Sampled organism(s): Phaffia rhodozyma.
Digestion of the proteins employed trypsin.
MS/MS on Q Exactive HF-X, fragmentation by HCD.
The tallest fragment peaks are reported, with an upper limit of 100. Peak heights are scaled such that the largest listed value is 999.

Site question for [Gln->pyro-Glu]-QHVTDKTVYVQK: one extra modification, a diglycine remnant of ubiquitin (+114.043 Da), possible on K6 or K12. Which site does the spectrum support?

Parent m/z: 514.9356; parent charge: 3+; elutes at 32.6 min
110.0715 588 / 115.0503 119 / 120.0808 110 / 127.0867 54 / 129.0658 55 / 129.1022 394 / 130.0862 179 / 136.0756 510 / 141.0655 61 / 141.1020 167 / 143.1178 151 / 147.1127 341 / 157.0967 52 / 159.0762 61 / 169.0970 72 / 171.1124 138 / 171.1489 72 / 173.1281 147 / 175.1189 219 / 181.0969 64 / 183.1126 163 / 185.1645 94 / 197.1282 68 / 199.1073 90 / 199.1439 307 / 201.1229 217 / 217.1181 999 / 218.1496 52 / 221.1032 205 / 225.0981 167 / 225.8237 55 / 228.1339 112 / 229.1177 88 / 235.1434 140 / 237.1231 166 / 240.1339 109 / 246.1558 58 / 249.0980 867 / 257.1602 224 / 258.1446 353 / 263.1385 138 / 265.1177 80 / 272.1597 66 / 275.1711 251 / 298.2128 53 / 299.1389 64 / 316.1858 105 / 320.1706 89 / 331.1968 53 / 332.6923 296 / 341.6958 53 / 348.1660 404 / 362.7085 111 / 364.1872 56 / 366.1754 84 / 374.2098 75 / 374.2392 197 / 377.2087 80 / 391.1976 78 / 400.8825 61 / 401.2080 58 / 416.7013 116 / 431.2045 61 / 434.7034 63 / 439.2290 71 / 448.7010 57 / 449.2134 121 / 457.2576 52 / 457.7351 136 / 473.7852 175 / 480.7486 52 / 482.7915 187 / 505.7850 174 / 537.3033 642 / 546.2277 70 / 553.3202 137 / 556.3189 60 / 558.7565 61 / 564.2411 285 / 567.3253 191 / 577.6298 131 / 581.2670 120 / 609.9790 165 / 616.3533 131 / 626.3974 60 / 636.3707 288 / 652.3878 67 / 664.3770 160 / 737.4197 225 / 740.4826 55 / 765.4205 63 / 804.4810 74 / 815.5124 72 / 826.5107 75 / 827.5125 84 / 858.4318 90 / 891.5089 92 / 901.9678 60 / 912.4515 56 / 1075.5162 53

The observation of y1 at 147.1127, y4 at 537.3033 and y5 at 636.3707 is consistent with K6 and inconsistent with K12. The position is K6, as in [Gln->pyro-Glu]-QHVTDK[GG]TVYVQK.

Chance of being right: 0.99
Explained peaks: Imm-H = 110.0715; y1-H2O = 129.1022; y1-NH3 = 130.0862; Imm-Y = 136.0756; y1 = 147.1127; a2 = 221.1032; b2 = 249.0980; y2-H2O = 257.1602; y2-NH3 = 258.1446; y2 = 275.1711; a3 = 320.1706; b3 = 348.1660; internal TVY = 364.1872; y3 = 374.2392; internal YVQ = 391.1976; b4-H2O = 431.2045; b4 = 449.2134; y4 = 537.3033; b5-H2O = 546.2277; b5 = 564.2411; y5 = 636.3707; y6 = 737.4197